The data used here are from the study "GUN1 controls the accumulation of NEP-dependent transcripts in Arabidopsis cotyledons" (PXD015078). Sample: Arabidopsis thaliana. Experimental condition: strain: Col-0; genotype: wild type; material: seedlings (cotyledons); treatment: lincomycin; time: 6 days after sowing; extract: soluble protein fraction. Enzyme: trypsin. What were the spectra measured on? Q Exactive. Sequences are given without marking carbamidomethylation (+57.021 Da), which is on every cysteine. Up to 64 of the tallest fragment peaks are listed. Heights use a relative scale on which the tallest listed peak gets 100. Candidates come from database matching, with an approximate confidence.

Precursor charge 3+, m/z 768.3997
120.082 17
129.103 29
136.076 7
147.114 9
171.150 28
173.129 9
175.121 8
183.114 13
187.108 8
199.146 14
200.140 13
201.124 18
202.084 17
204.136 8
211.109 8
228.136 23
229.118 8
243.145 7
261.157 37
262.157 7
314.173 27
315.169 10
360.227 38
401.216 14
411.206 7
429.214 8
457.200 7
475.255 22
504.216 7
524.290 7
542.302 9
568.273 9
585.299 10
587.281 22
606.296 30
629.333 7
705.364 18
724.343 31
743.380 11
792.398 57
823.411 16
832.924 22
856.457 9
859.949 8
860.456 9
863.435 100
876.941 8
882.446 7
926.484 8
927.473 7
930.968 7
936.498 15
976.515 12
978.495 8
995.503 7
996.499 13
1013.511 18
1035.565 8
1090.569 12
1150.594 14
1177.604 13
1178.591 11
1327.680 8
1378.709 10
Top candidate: LNDNKPPFSISNIASVMDVGGK (99%)
Chemical formula: C100H163N27O33S
Monoisotopic mass: 2302.1627 Da
Backbone bonds with an ion: 16 of 21
Order taken from the database: L1-N2, D3-K5, P6-F8
What each peak is: 120.082 is imm. F; 129.103 is y1-H2O; 147.114 is y1; 173.129 is int. SI-CO; 183.114 is int. SI-H2O; 187.108 is y2-NH3; 200.140 is a2; 201.124 is int. SI; 202.084 is int. SN; 204.136 is y2; 211.109 is b2-NH3; 228.136 is b2; 243.145 is y3-H2O; 261.157 is y3; 315.169 is a3; 360.227 is y4; 429.214 is int. PPFS; 475.255 is y5; 542.302 is int. PPFSI; 568.273 is b5-NH3; 585.299 is b5; 606.296 is y6; 629.333 is int. PPFSIS; 705.364 is y7; 792.398 is y8; 859.949 is y17 2+; 860.456 is y17 2+ 13C; 863.435 is y9; 926.484 is b8; 976.515 is y10; 995.503 is b9-H2O; 1013.511 is b9; 1090.569 is y11; 1177.604 is y12; 1327.680 is b12